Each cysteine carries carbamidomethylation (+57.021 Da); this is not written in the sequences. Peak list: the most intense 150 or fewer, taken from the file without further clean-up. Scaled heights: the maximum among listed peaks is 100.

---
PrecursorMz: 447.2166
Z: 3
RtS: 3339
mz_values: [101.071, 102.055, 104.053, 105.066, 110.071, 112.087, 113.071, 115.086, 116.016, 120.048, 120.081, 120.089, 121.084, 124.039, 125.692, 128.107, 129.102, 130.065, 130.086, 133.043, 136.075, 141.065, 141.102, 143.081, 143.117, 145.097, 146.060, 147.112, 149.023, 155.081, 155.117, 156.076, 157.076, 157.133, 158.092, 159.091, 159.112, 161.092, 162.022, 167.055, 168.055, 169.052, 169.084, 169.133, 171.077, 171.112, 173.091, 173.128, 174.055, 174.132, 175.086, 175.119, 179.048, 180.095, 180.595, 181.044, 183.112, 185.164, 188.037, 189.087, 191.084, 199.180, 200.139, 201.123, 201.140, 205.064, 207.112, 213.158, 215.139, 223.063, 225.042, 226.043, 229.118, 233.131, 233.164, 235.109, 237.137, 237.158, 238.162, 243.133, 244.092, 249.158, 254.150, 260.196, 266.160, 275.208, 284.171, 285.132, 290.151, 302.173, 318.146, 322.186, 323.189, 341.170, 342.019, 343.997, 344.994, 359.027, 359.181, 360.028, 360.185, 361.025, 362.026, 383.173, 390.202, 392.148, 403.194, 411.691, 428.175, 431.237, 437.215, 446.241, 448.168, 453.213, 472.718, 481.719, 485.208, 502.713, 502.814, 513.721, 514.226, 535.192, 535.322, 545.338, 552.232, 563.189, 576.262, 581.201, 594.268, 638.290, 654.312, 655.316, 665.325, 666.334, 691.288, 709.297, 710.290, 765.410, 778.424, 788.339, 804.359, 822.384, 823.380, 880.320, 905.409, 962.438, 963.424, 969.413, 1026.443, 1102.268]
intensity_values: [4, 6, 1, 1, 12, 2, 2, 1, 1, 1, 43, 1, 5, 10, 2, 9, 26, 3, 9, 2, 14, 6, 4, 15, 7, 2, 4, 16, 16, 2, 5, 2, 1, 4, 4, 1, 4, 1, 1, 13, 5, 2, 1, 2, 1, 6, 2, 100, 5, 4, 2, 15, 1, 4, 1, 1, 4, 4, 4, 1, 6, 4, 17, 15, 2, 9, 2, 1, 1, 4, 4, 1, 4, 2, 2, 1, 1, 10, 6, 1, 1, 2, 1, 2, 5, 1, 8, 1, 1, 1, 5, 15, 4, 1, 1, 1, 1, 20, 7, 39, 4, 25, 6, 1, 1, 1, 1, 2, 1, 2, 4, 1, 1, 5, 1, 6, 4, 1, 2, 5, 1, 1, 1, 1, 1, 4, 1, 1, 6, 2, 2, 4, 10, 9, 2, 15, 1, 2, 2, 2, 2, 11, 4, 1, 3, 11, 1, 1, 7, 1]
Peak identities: 173.128 a2+ | 120.081 Imm-F | 129.102 y1-H2O+ | 147.112 y1+ | 709.297 y5+ | 201.123 b2+ | 110.071 Imm-H | 822.384 y6+ | 962.438 y8-CH4SO+ | 130.086 y1-NH3+ | 284.171 y2+ | 1026.443 y8+ | 481.719 y8-CH4SO++ | 594.268 y4+ | 318.146 int IGM(ox) | 513.721 y8++ | 266.160 y2-H2O+ | 121.084 Imm-F M+1 | 453.213 y7-CH4SO++ | 174.132 a2+ M+1 | 183.112 b2-H2O+ | 485.208 y7++ | 563.189 int DM(diox)FH | 823.380 y6+ M+1 | 691.288 y5-H2O+ | 431.237 y3+ | 411.691 y6++ | 804.359 y6-H2O+ | 104.053 Imm-M | 576.262 y4-H2O+ | 969.413 y7+ | 514.226 y8++ M+1 | 392.148 int IDM(diox)
Proposed peptides:
1) SIIGM(ox)IDM(diox)FHK, probability 90%
Modified residues: oxidation on M5 and dioxidation on M8
Molecular formula: C58H94N14O18S2
Calculated mass: 1338.6312 Da
Cleavages seen: 9 of 10
Neutral mass: 1338.628 Da
Order not shown by the fragments: S1-I2

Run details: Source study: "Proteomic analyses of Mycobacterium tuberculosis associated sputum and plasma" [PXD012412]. Species listed for the study: Mycobacterium tuberculosis and Homo sapiens. Sample conditions: extract: FASP tryptic digest. Digestion: trypsin. Fragmentation was carried out by HCD, with Q Exactive as the instrument.